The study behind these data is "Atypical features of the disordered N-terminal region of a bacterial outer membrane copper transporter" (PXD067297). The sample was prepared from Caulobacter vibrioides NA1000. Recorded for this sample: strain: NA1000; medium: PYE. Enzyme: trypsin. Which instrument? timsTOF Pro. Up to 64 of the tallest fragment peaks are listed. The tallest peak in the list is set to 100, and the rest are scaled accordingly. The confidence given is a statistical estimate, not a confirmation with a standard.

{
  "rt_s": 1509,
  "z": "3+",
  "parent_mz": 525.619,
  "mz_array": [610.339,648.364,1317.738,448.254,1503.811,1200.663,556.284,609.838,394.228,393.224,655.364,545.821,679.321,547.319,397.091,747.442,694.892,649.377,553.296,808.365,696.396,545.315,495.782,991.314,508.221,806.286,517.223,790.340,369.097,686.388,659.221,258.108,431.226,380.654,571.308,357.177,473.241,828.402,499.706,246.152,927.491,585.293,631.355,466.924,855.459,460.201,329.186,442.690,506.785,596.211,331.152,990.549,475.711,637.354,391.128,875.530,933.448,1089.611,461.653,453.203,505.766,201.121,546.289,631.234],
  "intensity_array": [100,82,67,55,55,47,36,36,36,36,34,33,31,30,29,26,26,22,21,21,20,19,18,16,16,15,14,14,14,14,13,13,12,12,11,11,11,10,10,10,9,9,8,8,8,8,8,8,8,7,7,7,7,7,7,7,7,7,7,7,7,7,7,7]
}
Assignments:
| m/z | ion |
|---|---|
| 448.254 | y4 |
| 547.319 | y5 |
| 648.364 | y6 |
| 747.442 | y7 |
| 875.530 | y8 |
| 990.549 | y9 |
| 495.782 | y9 2+ |
| 1089.611 | y10 |
| 545.315 | y10 2+ |
| 609.838 | y11 2+ |
| 1317.738 | y12 |
| 694.892 | y13 2+ |
| 1503.811 | y14 |
| 258.108 | b3 |
| 357.177 | b4 |
| 585.293 | b6 |
| 828.402 | b8 |
| 927.491 | b9 |
| 431.226 | y4-NH3 |
| 1200.663 | y11-H2O |
| 686.388 | y13-NH3 2+ |
| 505.766 | b10-H2O 2+ |
Likeliest peptide: ADAVEVDKVTVTATR
Chance of being right: 99%
Other candidates: none
Molecular formula: C66H115N19O25
Theoretical neutral mass: 1573.8312 Da
Matched intensity: 45%
From protein: TonB-dependent outer membrane channel HutA (hutA, A0A0H3CA06)
Protein positions: 31-45
Organism: Caulobacter vibrioides
Precursor neutral mass: 1573.835 Da
Termini: one end was not made by the enzyme